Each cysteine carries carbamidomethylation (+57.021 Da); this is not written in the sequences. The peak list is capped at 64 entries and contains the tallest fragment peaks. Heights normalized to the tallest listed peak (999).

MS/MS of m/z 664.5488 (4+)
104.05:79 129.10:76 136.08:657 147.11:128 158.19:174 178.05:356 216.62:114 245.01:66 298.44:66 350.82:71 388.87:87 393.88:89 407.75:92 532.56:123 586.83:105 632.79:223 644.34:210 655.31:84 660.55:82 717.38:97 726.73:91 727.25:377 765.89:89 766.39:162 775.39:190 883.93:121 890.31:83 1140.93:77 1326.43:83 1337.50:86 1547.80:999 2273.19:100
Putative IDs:
* GGHMDDGGYSMNFNMSSSR(+14.02)GPLPVK: speculative, 35%
Observed mass: 2654.166 Da
Ion assignments: 147.11: y1 | 586.83: y11(2+) | 717.38: y13(2+) | 1547.80: y14 | 727.25: b8 | 890.31: b9 | 129.10: y1-H2O | 765.89: y14-NH3(2+) | 104.05: M immonium | 136.08: Y immonium | 766.39: y14-NH3(2+)+i

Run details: Source species: Homo sapiens. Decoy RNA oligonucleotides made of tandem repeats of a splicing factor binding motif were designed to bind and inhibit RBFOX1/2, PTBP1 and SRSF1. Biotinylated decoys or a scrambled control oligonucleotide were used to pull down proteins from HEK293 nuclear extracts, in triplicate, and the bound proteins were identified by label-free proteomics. Sample details: strain: HEK293; material: nuclear extract; extract: biotinylated RNA oligonucleotide pull-down. Proteins were subjected to digestion with trypsin. MS instrument: Q Exactive. The software merged each recognised isotope cluster into one peak at charge 1.